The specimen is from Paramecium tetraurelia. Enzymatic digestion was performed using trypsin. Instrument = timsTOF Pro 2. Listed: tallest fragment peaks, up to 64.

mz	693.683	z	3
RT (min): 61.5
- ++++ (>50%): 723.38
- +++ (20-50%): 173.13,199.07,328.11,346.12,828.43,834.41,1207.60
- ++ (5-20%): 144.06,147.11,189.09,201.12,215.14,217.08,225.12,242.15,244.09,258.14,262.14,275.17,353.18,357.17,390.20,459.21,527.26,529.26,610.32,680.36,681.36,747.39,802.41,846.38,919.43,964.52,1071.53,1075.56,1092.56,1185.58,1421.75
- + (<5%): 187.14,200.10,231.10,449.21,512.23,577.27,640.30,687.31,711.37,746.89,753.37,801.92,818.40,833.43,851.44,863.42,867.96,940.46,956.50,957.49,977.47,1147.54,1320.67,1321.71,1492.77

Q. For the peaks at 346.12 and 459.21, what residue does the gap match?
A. Observed difference: 113.09. Matching residue: leucine or isoleucine (L/I). Residue mass: 113.08.

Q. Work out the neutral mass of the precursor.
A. Subtract 1.00728 from the m/z and multiply the result by 3: 2078.027 Da.

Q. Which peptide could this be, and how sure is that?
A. DTELQATLDQLQPVHDQK
How sure: 0.99
Other candidates: none in contention

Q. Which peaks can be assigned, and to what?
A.
| m/z | ion |
|---|---|
| 147.11 | y1 +K |
| 275.17 | y2 +Q |
| 390.20 | y3 +D |
| 527.26 | y4 +H |
| 723.38 | y6 +PV |
| 851.44 | y7 +Q |
| 964.52 | y8 +L |
| 1207.60 | y10 +DQ |
| 1320.67 | y11 +L |
| 1421.75 | y12 +T |
| 711.37 | y12^2 |
| 1492.77 | y13 +A |
| 746.89 | y13^2 |
| 217.08 | b2 +DT |
| 346.12 | b3 +E |
| 459.21 | b4 +L |
| 258.14 | y2-NH3 |
| 833.43 | y7-H2O |
| 834.41 | y7-NH3 |
| 1075.56 | y9-NH3 |
| 801.92 | y14-H2O^2 |
| 802.41 | y14-NH3^2 |
| 199.07 | b2-H2O |
| 328.11 | b3-H2O |
| 640.30 | b6-H2O |
| 189.09 | a2 |
| 187.14 | internal-TL-CO |
| 200.10 | internal-QA |
| 215.14 | internal-TL |
| 231.10 | internal-TE |
| 242.15 | internal-LQ |
| 244.09 | internal-DQ |
| 357.17 | internal-LDQ |
| 449.21 | internal-PVHD |
| 577.27 | internal-PVHDQ |

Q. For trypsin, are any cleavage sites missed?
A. Missed cleavages: none.

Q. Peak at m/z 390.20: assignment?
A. Assignment for m/z 390.20: y3, i.e. the last 3 residues (DQK), charge 1+.

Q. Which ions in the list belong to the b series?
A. b2, b3 and b4.

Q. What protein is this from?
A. Trichocyst matrix protein (GSPATT00010019001, A0CSI0), residues 97 to 114.